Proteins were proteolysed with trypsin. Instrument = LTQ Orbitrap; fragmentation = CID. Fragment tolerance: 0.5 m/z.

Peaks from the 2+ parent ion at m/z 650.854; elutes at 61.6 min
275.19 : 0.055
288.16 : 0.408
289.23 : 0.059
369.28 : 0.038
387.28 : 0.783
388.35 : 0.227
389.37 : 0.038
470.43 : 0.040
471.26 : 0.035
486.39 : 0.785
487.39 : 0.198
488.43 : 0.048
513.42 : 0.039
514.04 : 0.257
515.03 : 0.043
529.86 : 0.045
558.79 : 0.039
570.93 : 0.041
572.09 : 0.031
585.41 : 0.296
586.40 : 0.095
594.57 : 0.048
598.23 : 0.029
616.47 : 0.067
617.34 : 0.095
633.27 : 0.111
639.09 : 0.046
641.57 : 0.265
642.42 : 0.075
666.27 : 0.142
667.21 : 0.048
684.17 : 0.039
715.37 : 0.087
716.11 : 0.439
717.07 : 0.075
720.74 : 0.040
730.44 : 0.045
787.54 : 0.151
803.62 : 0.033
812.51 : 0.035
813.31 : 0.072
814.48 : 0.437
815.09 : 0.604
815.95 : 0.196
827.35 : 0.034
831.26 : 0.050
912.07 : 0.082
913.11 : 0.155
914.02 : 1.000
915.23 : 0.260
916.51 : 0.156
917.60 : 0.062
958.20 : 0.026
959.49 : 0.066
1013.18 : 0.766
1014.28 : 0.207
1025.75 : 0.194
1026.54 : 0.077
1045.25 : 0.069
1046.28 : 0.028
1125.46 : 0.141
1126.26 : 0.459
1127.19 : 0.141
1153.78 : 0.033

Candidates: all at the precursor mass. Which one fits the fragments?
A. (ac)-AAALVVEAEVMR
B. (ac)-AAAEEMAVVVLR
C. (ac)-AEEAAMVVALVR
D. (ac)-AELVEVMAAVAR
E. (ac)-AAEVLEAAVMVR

Answer B: (ac)-AAAEEMAVVVLR.

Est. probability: 90%
Annotation:
- y2, 288.16
- y3-18, 369.28
- y3, 387.28
- y3 isotope, 388.35
- y4, 486.39
- y4 isotope, 487.39
- b5, 514.04
- b5 isotope, 515.03
- y10^2+, 558.79
- y5, 585.41
- y5 isotope, 586.40
- precursor-18^2+, 641.57
- b7, 716.11
- b7 isotope, 717.07
- y7, 787.54
- b8, 815.09
- b8 isotope, 815.95
- y8, 916.51
- y8 isotope, 917.60
- b10, 1013.18
- b10 isotope, 1014.28
- b11, 1126.26
- b11 isotope, 1127.19